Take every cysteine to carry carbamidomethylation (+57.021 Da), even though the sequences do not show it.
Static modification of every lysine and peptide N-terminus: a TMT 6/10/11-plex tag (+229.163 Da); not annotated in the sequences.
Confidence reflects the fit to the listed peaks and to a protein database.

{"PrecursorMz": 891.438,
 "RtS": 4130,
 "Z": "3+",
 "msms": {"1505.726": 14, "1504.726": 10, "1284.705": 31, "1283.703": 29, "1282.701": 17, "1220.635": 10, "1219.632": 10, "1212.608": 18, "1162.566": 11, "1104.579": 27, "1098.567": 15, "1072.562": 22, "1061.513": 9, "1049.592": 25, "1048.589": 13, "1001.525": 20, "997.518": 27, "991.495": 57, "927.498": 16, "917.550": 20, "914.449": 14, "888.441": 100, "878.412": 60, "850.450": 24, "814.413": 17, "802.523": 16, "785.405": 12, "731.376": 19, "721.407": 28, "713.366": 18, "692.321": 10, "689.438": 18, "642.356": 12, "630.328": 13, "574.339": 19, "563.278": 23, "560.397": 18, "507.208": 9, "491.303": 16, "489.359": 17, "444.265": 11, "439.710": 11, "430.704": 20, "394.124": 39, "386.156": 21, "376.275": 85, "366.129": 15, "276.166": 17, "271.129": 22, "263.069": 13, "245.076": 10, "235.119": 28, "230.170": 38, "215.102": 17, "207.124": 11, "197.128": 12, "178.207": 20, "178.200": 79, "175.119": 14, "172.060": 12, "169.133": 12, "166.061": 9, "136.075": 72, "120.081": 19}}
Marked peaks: imm. F 120.08, y1 175.12, whole tag 230.17, y2 276.17, b2 444.27, y5 563.28, b4 630.33, y6 692.32, b5-H2O 713.37, b5 731.38, b6-CH4SO 814.41, b6 878.41, y8 888.44, b7-CH4SO 927.50, b7 991.50, y9 1001.53, y10 1072.56, b8 1104.58, y11 1219.63, y11 isotope 1220.64, y14-CH4SO 1504.73, y14-CH4SO isotope 1505.73
Call: VDGETM(ox)IIM(ox)DSFALPVEGTETR
Certainty: 99%
Molecular formula: C111[13C]4H187N26[15N]O41S2
Calculated monoisotopic mass: 2671.2924 Da
Matched intensity: 37%
Protein match: COP9 signalosome complex subunit 5 (Cops5, O35864)
Protein positions: 85-106
Protein's organism: Mus musculus
Measured neutral mass: 2671.292 Da
Order taken from the database: V1-D2, G3-E4, M9-S11, P15-V16, G18-E20

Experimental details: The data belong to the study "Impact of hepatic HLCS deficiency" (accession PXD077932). The sample analysed here came from Mus musculus. Conditions of this sample: run type: fraction series; material: liver; genotype: Hlcs floxed; time: 24 h fasted; tmt mix: eGFP-injected control and iCre-injected Hlcs liver knockout; fraction: 18. The peptides come from proteins digested with trypsin. Note that the data were acquired on Orbitrap Fusion Lumos with HCD fragmentation.